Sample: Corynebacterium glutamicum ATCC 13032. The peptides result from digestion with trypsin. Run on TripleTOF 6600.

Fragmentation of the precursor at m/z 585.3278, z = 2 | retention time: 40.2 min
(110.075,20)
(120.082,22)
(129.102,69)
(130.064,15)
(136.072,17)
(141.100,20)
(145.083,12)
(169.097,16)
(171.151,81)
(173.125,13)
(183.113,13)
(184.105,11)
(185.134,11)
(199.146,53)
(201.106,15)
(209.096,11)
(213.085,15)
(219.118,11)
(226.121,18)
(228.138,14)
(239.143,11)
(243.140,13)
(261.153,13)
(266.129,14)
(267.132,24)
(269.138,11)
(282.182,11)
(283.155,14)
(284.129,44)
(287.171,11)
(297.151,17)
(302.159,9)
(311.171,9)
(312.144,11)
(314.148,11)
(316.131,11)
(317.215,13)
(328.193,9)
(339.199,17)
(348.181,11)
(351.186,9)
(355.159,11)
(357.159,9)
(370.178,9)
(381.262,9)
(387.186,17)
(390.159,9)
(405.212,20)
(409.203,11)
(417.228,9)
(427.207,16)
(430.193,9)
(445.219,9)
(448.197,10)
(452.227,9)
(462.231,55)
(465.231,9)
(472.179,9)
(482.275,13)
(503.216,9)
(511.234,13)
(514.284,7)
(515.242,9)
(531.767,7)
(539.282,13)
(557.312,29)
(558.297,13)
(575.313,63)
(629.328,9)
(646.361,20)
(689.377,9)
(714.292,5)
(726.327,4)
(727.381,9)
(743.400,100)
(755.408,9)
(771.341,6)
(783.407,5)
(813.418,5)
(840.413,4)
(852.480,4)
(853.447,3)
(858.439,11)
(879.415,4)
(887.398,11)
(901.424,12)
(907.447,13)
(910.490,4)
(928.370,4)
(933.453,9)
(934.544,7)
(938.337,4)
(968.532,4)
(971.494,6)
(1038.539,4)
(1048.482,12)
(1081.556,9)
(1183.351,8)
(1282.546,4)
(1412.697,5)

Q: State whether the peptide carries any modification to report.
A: Nope.

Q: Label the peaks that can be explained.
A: 261.153 (y2); 405.212 (y4); 462.231 (y5); 575.313 (y6); 646.361 (y7); 743.400 (y8); 858.439 (y9); 199.146 (b2); 129.102 (y1-H2O); 557.312 (y6-H2O); 558.297 (y6-NH3); 629.328 (y7-NH3); 840.413 (y9-H2O); 171.151 (a2); 282.182 (PAL internal)

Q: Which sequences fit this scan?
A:
#1 VVIDPALGGSNK (0.99)

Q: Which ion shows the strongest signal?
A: Identity of m/z 743.400: y8 - the last 8 residues (PALGGSNK), charge 1+.

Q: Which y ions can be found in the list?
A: y2, y4, y5, y6, y7, y8 and y9.